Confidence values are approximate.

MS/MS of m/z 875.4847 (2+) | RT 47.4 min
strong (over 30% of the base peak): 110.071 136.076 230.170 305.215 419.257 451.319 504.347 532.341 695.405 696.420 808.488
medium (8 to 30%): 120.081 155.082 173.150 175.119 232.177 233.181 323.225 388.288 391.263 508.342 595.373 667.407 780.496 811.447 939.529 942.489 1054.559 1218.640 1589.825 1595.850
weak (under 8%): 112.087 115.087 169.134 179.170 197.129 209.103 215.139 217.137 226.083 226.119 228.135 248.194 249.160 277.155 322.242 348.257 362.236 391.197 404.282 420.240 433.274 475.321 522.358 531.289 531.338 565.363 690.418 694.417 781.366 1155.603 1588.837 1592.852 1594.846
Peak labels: imm(Y) (136.076), internal IY-CO (249.160), internal IY (277.155), cleaved tag (305.215), a(1) (391.263), b(1) (419.257), y(1) (451.319), a(2) (504.347), y(2) (508.342), b(2) (532.341), y(3) (595.373), a(3) (667.407), b(3) (695.405), y(4) (696.420), a(4) (780.496), b(4) (808.488), y(5) (811.447), b(5) (939.529), y(6) (942.489), b(6) (1054.559), b(7) (1155.603), y(8) (1218.640)
Peptide matches:
  [+304.2071]-NIYLMDTSGK[+304.2071] | confident
Molecular formula: C65[13C]14H130N14[15N]4O23S
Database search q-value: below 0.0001

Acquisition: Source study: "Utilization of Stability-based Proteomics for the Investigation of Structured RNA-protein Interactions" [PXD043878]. Source species: Homo sapiens. Experimental condition: strain: LNCaP; material: nuclear lysate. The sample was digested using trypsin. MS instrument: Orbitrap Exploris 480 | fragmentation: HCD.